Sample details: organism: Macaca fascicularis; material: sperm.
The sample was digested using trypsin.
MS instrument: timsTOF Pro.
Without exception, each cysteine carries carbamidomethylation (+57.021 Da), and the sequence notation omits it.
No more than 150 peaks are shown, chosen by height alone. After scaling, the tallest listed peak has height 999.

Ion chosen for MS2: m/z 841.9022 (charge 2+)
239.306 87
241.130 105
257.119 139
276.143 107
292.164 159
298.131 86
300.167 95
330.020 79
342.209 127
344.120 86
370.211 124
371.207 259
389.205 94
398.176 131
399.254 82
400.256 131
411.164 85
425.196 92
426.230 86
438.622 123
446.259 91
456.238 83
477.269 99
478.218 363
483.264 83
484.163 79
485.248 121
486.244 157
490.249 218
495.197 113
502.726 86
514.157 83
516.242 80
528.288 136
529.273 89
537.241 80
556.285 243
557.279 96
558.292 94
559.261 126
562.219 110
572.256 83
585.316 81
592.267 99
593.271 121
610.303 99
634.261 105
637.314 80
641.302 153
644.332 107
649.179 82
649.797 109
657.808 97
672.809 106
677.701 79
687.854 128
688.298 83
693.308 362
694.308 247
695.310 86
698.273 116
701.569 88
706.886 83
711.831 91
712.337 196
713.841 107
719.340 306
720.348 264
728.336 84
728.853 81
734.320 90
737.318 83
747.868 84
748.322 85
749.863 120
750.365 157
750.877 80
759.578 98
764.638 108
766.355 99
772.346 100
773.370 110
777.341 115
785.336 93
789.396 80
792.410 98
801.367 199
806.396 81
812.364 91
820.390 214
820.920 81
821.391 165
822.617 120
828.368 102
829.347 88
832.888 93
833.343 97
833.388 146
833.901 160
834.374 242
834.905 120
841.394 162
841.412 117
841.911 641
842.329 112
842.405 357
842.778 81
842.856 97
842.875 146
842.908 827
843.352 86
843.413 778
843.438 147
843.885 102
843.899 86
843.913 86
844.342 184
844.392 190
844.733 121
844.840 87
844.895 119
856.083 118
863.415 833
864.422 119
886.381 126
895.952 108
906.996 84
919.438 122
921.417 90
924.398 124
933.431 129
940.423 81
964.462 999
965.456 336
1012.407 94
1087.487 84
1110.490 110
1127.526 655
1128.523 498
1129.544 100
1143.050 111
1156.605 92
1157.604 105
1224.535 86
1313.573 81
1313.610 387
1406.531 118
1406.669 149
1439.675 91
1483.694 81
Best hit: AGQLWYTGLTNSDTR
Assignment confidence: 0.99
PTMs: none | Theoretical neutral mass: 1681.8060 Da | Mass error: -9.6 ppm | Backbone bonds with an ion: 9 of 14 | Observed mass: 1681.790 Da | Specificity: one end was not made by the enzyme | Stretches of unproven order: A1-Q3, S12-R15
Annotation:
m/z 257.119: b3
m/z 342.209: a4
m/z 370.211: b4
m/z 478.218: y4
m/z 485.248: GQLW internal
m/z 528.288: a5
m/z 556.285: b5
m/z 592.267: y5
m/z 693.308: y6
m/z 694.308: y6 iso1
m/z 695.310: y6 iso2
m/z 713.841: y12^2
m/z 719.340: b6
m/z 720.348: b6 iso1
m/z 806.396: y7
m/z 820.390: b7
m/z 821.391: b7 iso1
m/z 832.888: precursor-H2O^2
m/z 833.388: precursor-NH3^2
m/z 863.415: y8
m/z 864.422: y8 iso1
m/z 964.462: y9
m/z 1110.490: y10-NH3
m/z 1127.526: y10
m/z 1128.523: y10 iso1
m/z 1313.610: y11